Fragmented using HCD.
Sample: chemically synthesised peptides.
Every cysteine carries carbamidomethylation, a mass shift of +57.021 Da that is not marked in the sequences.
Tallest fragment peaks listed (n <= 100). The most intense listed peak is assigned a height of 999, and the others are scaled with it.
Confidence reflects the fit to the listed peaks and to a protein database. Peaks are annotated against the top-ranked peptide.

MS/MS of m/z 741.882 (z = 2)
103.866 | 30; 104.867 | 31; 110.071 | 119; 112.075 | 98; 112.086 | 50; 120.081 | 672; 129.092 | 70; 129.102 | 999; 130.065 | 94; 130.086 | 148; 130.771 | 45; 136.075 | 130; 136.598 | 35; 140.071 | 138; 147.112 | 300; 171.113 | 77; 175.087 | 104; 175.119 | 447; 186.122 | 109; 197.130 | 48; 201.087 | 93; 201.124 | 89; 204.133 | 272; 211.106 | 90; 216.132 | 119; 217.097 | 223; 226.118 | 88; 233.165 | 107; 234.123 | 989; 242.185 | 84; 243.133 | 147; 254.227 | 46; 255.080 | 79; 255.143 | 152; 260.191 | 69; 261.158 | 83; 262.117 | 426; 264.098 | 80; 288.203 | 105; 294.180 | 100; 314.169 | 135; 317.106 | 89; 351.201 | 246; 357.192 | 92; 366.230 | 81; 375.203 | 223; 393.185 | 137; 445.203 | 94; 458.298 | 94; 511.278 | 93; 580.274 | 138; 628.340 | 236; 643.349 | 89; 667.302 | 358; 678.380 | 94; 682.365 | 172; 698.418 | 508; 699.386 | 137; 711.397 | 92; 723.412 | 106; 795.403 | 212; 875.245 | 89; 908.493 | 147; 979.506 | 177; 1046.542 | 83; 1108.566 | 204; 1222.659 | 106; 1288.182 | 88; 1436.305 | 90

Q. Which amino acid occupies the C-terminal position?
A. That is lysine (K).

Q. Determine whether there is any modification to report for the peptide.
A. No, none.

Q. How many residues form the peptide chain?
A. 13 amino acid residues.

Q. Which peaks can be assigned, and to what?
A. 147.112 [y1 +K], 204.133 [y2 +G], 351.201 [y3 +F], 580.274 [y5 +ND], 667.302 [y6 +S], 795.403 [y7 +K], 908.493 [y8 +L], 979.506 [y9 +A], 1108.566 [y10 +E], 262.117 [b2 +NF], 375.203 [b3 +L], 129.102 [y1-H2O], 130.086 [y1-NH3], 186.122 [y2-H2O], 357.192 [b3-H2O], 234.123 [a2], 314.169 [int. LEA], 317.106 [int. SND], 445.203 [int. KSND], 120.081 [immonium F]

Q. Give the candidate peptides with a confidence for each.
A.
* NFLEALKSNDFGK: 99%

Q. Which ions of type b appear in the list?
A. b2 and b3.

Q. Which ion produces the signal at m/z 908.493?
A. The signal at m/z 908.493 corresponds to y8, namely the last 8 residues (LKSNDFGK), charge 1+.

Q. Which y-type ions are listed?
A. y1, y2, y3, y5, y6, y7, y8, y9 and y10.